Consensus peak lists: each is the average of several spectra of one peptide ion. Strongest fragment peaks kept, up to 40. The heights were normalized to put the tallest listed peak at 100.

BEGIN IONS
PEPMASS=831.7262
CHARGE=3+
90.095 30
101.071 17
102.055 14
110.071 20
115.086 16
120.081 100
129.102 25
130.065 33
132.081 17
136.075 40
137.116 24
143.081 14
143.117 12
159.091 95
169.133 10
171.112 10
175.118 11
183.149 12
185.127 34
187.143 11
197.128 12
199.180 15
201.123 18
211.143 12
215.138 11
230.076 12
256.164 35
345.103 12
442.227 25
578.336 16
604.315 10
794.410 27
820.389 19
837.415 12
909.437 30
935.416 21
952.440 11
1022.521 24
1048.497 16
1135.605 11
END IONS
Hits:
  AANDDLLNS(+43.01)FWLLDSEK(+43.01)GEAR(+43.01) (confidence 0.30)
  (+43.01)-AANDDLLNS(+43.01)FWLLDSEKGEAR(+43.01) (confidence 0.30)
Positional isomers that this scan does not fully resolve.
Interpreted peaks for the leading candidate: {"imm F": 120.081, "imm W": 159.091, "a2": 115.086, "b2": 143.081, "imm E": 102.055, "int(NDD)": 345.103}

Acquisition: The sample under study is from Escherichia coli. Spectra were acquired by HCD fragmentation.